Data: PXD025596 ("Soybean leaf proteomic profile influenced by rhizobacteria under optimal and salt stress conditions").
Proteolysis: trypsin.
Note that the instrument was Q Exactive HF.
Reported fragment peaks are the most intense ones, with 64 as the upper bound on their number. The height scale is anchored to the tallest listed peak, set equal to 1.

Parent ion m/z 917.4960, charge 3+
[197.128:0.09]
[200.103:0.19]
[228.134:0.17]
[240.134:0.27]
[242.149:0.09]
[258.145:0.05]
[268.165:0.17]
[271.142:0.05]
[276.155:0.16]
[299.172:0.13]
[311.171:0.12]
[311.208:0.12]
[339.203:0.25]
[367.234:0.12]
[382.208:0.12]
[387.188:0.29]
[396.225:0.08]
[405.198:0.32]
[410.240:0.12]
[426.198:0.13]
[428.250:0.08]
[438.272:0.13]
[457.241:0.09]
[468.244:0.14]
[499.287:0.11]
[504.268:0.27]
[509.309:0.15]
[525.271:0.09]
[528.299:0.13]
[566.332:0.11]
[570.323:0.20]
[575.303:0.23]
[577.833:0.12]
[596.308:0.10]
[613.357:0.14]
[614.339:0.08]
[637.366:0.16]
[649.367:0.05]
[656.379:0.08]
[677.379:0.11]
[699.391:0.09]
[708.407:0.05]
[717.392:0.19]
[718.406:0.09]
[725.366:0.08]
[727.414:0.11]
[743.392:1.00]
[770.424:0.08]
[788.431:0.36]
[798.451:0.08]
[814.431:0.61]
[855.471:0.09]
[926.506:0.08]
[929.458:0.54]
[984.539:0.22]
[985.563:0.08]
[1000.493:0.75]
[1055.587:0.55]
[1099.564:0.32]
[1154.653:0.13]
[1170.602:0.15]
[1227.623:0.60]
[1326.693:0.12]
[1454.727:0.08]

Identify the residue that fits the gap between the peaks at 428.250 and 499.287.
The step is 71.037; alanine (A) has residue mass 71.037 and matches it.

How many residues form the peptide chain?
It has 31 residues.

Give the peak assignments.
[(197.128, "internal-PV"), (200.103, "internal-AAG"), (228.134, "internal-GAV"), (240.134, "internal-APA"), (242.149, "internal-AVA"), (258.145, "y(2)-H2O+"), (268.165, "internal-APV"), (271.142, "internal-AAGA"), (276.155, "y(2)+"), (299.172, "internal-VAAG"), (311.171, "internal-APAA"), (339.203, "b(4)-H2O+"), (367.234, "internal-PVAV"), (387.188, "y(3)-H2O+"), (405.198, "y(3)+"), (410.240, "b(5)-H2O+"), (428.250, "b(5)+"), (438.272, "internal-PVAVA"), (468.244, "internal-PAAVE"), (499.287, "b(6)+"), (504.268, "y(4)+"), (509.309, "internal-PVAVAA"), (570.323, "b(7)+"), (575.303, "y(5)+"), (717.392, "b(8)+"), (743.392, "y(7)+"), (770.424, "b(9)-H2O+"), (788.431, "b(9)+"), (814.431, "y(8)+"), (929.458, "y(9)+"), (984.539, "b(11)+"), (1000.493, "y(10)+"), (1055.587, "b(12)+"), (1099.564, "y(11)+"), (1154.653, "b(13)+"), (1170.602, "y(12)+"), (1227.623, "y(13)+"), (1326.693, "y(14)+")]

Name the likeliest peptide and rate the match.
LGVSAAAFAPVAVAAGAVGAVADAPAAVEEK
Posterior probability: 99%
Other possibilities: none in contention

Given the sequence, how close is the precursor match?
Against the calculated m/z of 917.4956, the error is +0.4 ppm.

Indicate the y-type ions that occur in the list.
y2, y3, y4, y5, y7, y8, y9, y10, y11, y12, y13 and y14.

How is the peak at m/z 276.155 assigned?
m/z 276.155 is due to y(2)+, that is, the last 2 residues (EK), charge 1+.

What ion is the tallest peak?
The signal at m/z 743.392 is annotated y(7)+: the last 7 residues (PAAVEEK), charge 1+.